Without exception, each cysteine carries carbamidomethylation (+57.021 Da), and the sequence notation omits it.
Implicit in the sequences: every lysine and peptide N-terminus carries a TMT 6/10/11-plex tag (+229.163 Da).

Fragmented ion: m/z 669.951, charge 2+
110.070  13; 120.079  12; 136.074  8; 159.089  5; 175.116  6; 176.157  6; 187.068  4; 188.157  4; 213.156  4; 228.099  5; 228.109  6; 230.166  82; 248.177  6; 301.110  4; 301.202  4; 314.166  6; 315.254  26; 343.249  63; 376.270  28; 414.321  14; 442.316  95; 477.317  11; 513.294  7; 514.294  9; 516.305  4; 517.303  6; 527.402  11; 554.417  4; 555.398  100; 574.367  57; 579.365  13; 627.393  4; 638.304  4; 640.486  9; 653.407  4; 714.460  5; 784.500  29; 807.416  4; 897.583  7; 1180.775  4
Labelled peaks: y1 +K = 376.270, y2 +T = 477.317, y3 +P = 574.367, y5 +LP = 784.500, y6 +I = 897.583, b1 +L = 343.249, b2 +V = 442.316, b3 +I = 555.398, y4-H2O = 653.407, a1 = 315.254, a2 = 414.321, a3 = 527.402, int(VI) = 213.156, tag ion = 230.166
Match: LVILPPTK, secure
Molecular formula: C59[13C]8H117N11[15N]2O14
Calculated mass: 1337.9052 Da
Intensity explained: 77%
Bonds covered: 6 of 7
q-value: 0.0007
Protein match: Signal-induced proliferation-associated protein 1 (Sipa1, P46062)
Position in protein: 793-800

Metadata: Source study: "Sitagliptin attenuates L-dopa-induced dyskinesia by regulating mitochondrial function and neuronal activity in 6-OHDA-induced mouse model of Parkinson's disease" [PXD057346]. Sample source (organism): Mus musculus. Proteins were digested with trypsin. Fragmentation was carried out by HCD, with Orbitrap Exploris 240 as the instrument.